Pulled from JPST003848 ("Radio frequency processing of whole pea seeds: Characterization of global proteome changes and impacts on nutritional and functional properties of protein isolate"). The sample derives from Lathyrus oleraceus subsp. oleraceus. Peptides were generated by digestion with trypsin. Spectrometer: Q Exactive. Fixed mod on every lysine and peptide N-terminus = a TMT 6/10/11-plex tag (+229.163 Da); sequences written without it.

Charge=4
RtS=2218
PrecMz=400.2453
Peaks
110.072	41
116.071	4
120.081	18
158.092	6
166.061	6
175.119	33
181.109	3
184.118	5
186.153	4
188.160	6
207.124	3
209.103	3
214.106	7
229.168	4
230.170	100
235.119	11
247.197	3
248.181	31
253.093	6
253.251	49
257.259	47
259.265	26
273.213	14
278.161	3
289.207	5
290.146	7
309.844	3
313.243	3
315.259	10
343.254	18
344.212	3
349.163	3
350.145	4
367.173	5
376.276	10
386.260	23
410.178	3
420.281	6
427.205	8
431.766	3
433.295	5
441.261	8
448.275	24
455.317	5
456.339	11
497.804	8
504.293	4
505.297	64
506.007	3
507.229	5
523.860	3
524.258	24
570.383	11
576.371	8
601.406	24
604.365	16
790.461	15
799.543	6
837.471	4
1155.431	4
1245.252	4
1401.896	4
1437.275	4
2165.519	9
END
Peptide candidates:
1. AFGVIKPHDR (prob. 0.99)
Mods: only the fixed ones | Molecular formula: C68[13C]8H122N18[15N]2O17 | Calculated monoisotopic mass: 1596.9506 Da | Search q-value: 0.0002 | Protein: Pyruvate kinase (KIW84_064783, A0A9D5A6L6) | Location: 497-506 | Measured neutral mass: 1596.952 Da | Residues whose order the peaks leave open: A1-F2
Fragment ions: 175.119 (y1); 290.146 (y2); 427.205 (y3); 214.106 (y3^2); 524.258 (y4); 441.261 (y5^2); 497.804 (y6^2); 448.275 (b2); 505.297 (b3); 604.365 (b4); 158.092 (y1-NH3); 410.178 (y3-NH3); 507.229 (y4-NH3); 273.213 (a1); 420.281 (a2); 576.371 (a4); 350.145 (int PHD); 110.072 (immonium H); 120.081 (immonium F); 230.170 (tag ion)